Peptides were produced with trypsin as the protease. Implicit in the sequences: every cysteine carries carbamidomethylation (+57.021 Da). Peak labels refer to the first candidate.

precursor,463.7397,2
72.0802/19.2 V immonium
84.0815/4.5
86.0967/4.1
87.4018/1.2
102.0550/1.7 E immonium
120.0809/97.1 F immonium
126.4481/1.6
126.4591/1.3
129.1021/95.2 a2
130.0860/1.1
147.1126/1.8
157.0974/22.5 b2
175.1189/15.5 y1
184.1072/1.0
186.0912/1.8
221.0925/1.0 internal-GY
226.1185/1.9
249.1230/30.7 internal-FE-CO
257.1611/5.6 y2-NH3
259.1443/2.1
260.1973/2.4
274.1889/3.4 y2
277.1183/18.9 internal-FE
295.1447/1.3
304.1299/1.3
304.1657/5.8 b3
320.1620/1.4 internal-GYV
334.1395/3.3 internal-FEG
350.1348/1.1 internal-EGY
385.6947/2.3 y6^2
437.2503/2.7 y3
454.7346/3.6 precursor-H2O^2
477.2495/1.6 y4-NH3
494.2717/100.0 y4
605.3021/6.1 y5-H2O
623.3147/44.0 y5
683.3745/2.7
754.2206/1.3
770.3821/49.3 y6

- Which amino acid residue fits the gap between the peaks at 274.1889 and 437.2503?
  Gap: 163.0614 | Match: tyrosine (Y) | Residue mass: 163.0633

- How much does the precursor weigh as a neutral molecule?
  Evaluating 2 × (m/z − 1.00728) gives 925.465 Da.

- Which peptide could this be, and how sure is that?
  - GVFEGYVR - very high, 99%

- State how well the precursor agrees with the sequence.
  The calculated m/z comes out at 463.7402, for an error of -1.0 ppm.

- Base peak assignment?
  m/z 494.2717, ion y4, the last 4 residues (GYVR), charge 1+.